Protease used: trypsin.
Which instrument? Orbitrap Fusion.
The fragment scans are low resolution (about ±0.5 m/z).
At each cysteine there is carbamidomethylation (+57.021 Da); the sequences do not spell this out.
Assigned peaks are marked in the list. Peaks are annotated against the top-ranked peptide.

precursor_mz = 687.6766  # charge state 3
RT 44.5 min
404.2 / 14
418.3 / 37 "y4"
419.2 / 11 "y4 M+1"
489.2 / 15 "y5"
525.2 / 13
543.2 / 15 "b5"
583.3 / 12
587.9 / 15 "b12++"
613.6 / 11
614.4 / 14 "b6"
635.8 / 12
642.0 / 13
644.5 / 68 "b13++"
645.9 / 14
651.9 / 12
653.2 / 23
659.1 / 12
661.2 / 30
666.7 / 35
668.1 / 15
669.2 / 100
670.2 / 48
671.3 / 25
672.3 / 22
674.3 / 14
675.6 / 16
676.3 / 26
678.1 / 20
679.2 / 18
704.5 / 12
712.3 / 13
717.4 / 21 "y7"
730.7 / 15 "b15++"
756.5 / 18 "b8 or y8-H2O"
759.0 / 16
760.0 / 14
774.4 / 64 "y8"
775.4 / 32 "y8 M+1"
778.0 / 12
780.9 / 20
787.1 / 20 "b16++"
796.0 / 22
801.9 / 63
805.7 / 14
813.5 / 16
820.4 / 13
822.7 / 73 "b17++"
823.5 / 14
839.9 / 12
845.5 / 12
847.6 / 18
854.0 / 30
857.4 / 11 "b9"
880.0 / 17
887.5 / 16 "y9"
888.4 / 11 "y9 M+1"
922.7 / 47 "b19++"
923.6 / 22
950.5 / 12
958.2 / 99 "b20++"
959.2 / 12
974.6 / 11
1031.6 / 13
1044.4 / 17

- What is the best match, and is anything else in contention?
  TLNDVAAATADMLGDLAEAAK (very high)